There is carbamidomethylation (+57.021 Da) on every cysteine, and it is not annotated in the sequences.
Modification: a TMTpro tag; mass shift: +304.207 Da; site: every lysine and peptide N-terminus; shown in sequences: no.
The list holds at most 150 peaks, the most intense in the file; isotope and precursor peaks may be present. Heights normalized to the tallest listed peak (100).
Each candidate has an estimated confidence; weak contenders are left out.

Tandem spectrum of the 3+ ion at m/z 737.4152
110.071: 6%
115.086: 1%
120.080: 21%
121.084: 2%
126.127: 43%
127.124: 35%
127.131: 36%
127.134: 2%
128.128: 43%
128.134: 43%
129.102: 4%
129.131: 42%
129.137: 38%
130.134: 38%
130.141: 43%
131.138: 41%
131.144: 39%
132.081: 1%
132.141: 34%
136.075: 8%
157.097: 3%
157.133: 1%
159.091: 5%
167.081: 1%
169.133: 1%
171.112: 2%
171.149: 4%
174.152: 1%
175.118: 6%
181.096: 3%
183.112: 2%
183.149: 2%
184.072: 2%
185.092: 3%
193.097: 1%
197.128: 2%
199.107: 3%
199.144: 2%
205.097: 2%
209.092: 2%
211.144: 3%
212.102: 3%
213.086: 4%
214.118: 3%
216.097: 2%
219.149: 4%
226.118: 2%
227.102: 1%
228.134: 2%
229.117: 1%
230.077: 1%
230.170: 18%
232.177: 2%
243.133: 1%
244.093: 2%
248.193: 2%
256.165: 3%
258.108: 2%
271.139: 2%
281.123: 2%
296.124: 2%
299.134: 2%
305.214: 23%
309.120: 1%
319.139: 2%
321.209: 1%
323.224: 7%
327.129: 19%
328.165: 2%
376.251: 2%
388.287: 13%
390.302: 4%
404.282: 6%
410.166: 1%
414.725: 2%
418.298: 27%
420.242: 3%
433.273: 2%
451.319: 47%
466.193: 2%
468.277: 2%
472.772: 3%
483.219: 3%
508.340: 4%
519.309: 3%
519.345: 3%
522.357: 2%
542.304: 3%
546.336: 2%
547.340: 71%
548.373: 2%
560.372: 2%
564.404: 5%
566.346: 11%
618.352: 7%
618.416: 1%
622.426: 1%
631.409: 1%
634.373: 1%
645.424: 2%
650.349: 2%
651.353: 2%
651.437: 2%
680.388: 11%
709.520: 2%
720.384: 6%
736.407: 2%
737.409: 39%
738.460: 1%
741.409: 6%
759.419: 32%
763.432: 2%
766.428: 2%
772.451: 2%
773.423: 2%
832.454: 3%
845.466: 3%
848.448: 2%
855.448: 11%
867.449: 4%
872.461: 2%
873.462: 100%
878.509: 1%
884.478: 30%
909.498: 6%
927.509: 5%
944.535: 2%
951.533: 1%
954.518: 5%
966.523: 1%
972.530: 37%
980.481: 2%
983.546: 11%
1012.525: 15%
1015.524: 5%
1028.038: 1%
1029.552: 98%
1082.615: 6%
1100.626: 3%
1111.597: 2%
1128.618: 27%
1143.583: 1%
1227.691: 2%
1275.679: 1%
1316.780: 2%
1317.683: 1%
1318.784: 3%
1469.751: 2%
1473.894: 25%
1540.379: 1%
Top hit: LEPDNVGVVVFGNDK
Chance of being right: 99%
Modified residues: only the fixed ones | Formula: C87[13C]14H162N20[15N]4O30 | Calculated monoisotopic mass: 2209.2240 Da | Error: -0.1 ppm | Source protein: ATP synthase F(1) complex subunit alpha, mitochondrial (Atp5f1a, Q03265) | Protein positions: 109-123 | Organism: Mus musculus | Precursor neutral mass: 2209.224 Da | Peptide ends: one end was not made by the enzyme
Identified fragments: 120.080 F immonium; 121.084 F immonium M+1; 126.127 reporter ion; 127.124 reporter ion; 127.131 reporter ion; 127.134 reporter ion; 128.128 reporter ion; 128.134 reporter ion; 129.102 int(VG-28); 129.131 reporter ion; 129.137 reporter ion; 130.134 reporter ion; 130.141 reporter ion; 131.138 reporter ion; 131.144 reporter ion; 132.141 reporter ion; 157.097 int(VG); 171.149 int(VV-28); 185.092 int(PD-28); 199.107 int(EP-28); 199.144 int(VV); 205.097 int(FG); 209.092 int(EP-18); 213.086 int(PD); 214.118 int(NV); 227.102 int(EP); 230.077 int(DN); 256.165 int(VGV); 271.139 int(NVG); 305.214 tag ion; 319.139 int(FGN); 327.129 int(PDN); 390.302 a1; 418.298 b1; 451.319 y1; 483.219 int(PDNVG); 519.345 a2; 547.340 b2; 566.346 y2; 680.388 y3; 720.384 y4-17; 737.409 precursor^3+; 741.409 b4-18; 759.419 b4; 832.454 y13^2+; 845.466 a5; 855.448 b5-18; 867.449 y5-17; 873.462 b5; 884.478 y5; 944.535 a6; 954.518 b6-18; 966.523 y6-17; 972.530 b6; 983.546 y6; 1012.525 b7-17; 1029.552 b7; 1082.615 y7; 1100.626 a8; 1111.597 b8-17; 1128.618 b8; 1227.691 b9

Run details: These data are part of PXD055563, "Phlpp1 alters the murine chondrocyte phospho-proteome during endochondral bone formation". The origin of the sample is Mus musculus. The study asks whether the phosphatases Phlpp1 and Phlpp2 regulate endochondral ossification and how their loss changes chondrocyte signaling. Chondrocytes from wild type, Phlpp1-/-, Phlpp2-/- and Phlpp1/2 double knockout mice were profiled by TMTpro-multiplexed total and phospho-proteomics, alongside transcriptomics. Recorded for this sample: material: chondrocytes; extract: total protein (unenriched); fraction: 04. The protease used was trypsin. Note that the instrument was Orbitrap Fusion Lumos.